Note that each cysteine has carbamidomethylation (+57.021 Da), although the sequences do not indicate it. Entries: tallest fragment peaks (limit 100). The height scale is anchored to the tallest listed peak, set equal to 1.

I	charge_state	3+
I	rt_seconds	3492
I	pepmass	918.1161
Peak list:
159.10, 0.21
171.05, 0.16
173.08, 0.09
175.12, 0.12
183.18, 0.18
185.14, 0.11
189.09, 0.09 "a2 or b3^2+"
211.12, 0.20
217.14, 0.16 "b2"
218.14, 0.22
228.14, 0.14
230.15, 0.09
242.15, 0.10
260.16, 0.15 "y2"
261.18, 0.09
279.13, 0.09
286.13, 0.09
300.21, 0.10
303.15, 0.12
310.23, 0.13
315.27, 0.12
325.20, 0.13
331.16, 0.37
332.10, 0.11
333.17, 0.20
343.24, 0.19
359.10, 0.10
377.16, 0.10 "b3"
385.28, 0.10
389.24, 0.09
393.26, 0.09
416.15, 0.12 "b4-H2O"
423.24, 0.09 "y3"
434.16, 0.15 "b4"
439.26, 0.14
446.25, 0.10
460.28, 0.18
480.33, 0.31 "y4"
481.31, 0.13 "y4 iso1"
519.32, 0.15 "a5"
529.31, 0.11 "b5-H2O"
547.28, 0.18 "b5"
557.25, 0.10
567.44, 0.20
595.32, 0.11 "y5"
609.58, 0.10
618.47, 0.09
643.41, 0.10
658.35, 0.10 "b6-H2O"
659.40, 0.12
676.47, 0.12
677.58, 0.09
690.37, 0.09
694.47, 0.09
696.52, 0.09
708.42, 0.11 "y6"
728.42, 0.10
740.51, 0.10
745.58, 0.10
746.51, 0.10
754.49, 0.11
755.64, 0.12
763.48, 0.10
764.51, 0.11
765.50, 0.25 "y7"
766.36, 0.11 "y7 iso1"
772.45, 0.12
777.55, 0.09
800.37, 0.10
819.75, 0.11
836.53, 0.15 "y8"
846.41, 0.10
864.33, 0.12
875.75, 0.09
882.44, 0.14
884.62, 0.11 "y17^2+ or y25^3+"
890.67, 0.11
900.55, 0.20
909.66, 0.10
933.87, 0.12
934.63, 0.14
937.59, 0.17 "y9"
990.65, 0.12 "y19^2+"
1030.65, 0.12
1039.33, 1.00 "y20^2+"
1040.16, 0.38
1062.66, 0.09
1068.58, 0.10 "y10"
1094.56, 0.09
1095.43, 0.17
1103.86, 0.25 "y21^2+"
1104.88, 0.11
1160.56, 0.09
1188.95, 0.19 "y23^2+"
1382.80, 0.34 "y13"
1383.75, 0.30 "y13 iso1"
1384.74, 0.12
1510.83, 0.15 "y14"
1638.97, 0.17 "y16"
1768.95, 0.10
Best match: TDCGLEPLVEGAKGEQMTAGLDGYIK
Confidence in the match: 0.99
Elemental formula: C117H190N30O42S2 | Precursor error: +6.1 ppm | Share of listed intensity explained: 38% | Cleavages seen: 18 of 25 | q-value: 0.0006 | Protein: Fructose-bisphosphate aldolase, glycosomal (ALD, P07752) | Location: 118-143 | Taxon: Trypanosoma brucei | Precursor neutral mass: 2751.326 Da | Order not fixed by the main ion series: T1-D2, L8-E10, G11-A12, G14-Q16, I25-K26

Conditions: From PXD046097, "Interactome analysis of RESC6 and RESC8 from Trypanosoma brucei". The sample material stems from Trypanosoma brucei. Recorded for this sample: strain: procyclic form 29-13; material: mitochondrial extract; extract: streptavidin pulldown of biotinylated proteins; genotype: parental (no TurboID). The protease here was trypsin. Instrument = Orbitrap Fusion Lumos; fragmentation = HCD. Fragment masses are of low resolution, good to about 0.5 m/z.